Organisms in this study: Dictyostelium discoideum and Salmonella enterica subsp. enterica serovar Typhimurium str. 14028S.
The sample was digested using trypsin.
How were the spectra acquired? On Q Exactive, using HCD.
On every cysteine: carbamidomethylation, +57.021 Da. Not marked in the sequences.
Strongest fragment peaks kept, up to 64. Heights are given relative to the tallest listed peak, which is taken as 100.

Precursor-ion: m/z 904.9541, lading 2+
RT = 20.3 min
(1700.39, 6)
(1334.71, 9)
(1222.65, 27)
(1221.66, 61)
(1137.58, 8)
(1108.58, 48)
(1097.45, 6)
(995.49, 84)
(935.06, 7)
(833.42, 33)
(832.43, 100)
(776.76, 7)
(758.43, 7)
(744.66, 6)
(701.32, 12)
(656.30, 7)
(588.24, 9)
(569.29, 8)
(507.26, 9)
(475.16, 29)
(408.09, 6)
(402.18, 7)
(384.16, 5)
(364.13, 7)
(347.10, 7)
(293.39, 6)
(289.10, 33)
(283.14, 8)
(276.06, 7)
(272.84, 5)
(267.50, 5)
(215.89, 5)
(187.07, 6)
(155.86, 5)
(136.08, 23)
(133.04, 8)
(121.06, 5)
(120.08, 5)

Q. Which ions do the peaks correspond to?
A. 507.26 is y4 | 832.43 is y7 | 995.49 is y8 | 1108.58 is y9 | 1221.66 is y10 | 187.07 is b2 | 347.10 is b3 | 475.16 is b4 | 588.24 is b5 | 701.32 is b6 | 276.06 is int. DC | 289.10 is int. CQ | 402.18 is int. CQI | 120.08 is Imm-F | 133.04 is Imm-C(cam) | 136.08 is Imm-Y

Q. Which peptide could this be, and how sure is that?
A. ADCQILLYPVEAFNR (confidence 0.99)

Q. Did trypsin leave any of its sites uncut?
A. No.

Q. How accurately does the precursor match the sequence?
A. Compared with the calculated m/z (904.9536), the error amounts to +0.5 ppm.

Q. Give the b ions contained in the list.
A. b2, b3, b4, b5 and b6.

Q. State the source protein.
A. DUF307 family protein (CAX1, Q54WZ6, Dictyostelium discoideum), residues 338 to 352.